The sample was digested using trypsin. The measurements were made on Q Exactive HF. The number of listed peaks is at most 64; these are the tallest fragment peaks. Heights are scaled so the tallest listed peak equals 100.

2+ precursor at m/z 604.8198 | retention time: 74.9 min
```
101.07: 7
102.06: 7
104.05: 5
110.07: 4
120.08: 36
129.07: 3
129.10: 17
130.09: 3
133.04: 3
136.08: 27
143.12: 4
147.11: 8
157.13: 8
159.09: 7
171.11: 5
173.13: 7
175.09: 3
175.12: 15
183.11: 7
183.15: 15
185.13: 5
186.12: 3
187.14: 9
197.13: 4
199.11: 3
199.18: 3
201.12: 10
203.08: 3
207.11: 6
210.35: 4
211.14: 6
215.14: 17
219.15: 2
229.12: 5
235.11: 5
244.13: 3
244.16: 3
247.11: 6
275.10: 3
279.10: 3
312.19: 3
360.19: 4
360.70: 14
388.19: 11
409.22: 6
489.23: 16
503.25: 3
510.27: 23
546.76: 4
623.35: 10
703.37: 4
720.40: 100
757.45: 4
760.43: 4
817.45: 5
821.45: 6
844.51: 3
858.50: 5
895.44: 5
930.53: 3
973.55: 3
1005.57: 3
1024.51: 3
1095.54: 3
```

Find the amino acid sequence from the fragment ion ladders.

The neutral mass is 1207.625 Da for the 2+ precursor at m/z 604.8198.

y ions in order from the C-terminus, measured from water plus a proton (19.018):
y1 175.12: +156.10 = R
y3 409.22: +234.10 = a gap that may be A + Y, or F + S, or H + P (this step gives no order)
y4 510.27: +101.05 = T
y5 623.35: +113.08 = L/I
y6 720.40: +97.05 = P
y7 821.45: +101.05 = T
Delta mass, final y ion to intact peptide (MH+): 387.18 = residues left unassigned

b series, N-terminal residue first, counted from a proton (1.007):
b2 275.10: +274.09 = a gap that may be C(+57.02) + N (this step gives no order)
b3 388.19: +113.09 = L/I
b4 489.23: +101.04 = T

What the steps support is [274.09]LTPLT[234.10]R; they leave the rest open. L is written for L/I.

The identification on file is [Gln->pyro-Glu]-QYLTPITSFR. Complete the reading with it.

274.09: [Gln->pyro-Glu]-QY, 274.095 by calculation
234.10: SF, 234.100 by calculation
Its calculated mass is 1207.624 Da, and the precursor gives 1207.625.

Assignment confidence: 0.99
Labelled peaks: 175.12 is y1, 409.22 is y3, 510.27 is y4, 623.35 is y5, 720.40 is y6, 360.70 is y6²⁺, 821.45 is y7, 275.10 is b2, 388.19 is b3, 489.23 is b4, 703.37 is y6-NH3, 247.11 is a2, 360.19 is a3, 171.11 is internal TP-CO, 183.15 is internal PI-CO, 187.14 is internal LT-CO, 197.13 is internal LT-H2O, 199.11 is internal TP, 207.11 is internal SF-CO, 211.14 is internal PI, 215.14 is internal LT, 235.11 is internal SF, 312.19 is internal LTP, 101.07 is immonium Q, 120.08 is immonium F, 136.08 is immonium Y